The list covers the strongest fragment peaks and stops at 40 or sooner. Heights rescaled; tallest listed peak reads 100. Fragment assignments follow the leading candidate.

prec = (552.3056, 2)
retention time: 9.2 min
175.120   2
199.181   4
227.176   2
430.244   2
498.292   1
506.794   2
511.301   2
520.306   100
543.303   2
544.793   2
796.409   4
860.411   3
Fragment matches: {"y1+ +R": 175.120, "y4+ +PTG": 430.244, "b2+ +IL": 227.176, "y8-NH3+": 860.411, "a2+": 199.181, "parent-CH4SO++": 520.306, "parent-H2O++": 543.303}
Likeliest peptide: ILSGM[Oxidation]RPTGR [90%]
Modifications: oxidation on M5
Theoretical neutral mass: 1102.5917 Da
Mass error: +4.5 ppm
Cleavages seen: 3 of 9
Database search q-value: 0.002
Neutral mass: 1102.597 Da

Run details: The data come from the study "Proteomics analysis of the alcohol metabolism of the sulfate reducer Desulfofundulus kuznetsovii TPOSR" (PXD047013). The origin of the sample is Desulfofundulus sp. TPOSR. The sample: strain: TPOSR (DSM 110707); genome: GCF_011393055.1; material: cells; treatment: lactate (20 mM) as electron donor; time: mid-exponential phase. Enzyme: trypsin. MS2 spectra: HCD, acquired on Orbitrap Exploris 480.